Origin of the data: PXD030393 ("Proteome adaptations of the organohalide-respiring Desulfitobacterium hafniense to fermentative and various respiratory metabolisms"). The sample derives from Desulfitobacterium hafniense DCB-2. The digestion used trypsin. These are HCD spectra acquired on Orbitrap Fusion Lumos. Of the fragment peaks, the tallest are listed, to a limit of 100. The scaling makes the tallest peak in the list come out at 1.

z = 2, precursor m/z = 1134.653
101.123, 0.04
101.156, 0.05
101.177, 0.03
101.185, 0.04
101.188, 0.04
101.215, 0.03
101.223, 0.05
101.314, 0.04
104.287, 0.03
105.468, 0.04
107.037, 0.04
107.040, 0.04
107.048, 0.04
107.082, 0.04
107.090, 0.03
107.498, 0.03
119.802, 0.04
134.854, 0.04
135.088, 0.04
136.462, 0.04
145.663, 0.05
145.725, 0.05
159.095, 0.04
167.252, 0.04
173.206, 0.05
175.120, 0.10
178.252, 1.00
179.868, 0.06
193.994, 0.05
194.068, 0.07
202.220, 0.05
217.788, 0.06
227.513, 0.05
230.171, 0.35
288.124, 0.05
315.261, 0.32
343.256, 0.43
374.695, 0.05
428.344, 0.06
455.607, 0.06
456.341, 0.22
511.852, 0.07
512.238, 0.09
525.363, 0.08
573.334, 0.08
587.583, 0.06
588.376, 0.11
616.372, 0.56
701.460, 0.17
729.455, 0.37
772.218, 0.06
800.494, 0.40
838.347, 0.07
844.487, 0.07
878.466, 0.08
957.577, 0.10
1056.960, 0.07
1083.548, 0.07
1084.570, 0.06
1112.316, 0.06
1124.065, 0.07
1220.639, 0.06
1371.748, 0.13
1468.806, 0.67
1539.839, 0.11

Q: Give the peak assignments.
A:
175.12 → y1
230.17 → whole tag
315.26 → a1
343.26 → b1
428.34 → a2
456.34 → b2
512.24 → int. PPSTE
573.33 → y5
588.38 → a3
616.37 → b3
701.46 → a4
729.46 → b4
800.49 → b5
844.49 → y8
957.58 → y9
1371.75 → y13
1468.81 → y14
1539.84 → y15

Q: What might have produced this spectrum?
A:
1. (+229.16)-IIC(+57.02)LAPPSTEILSALGLDR | secure

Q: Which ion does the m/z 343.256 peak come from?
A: The signal at m/z 343.256 corresponds to b1, namely the first residue (I), charge 1+.

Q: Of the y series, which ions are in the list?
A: y1, y5, y8, y9, y13, y14 and y15.

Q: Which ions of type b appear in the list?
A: b1, b2, b3, b4 and b5.

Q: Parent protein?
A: Periplasmic binding protein (Dhaf_3249, B8G1L5), residues 70 to 88.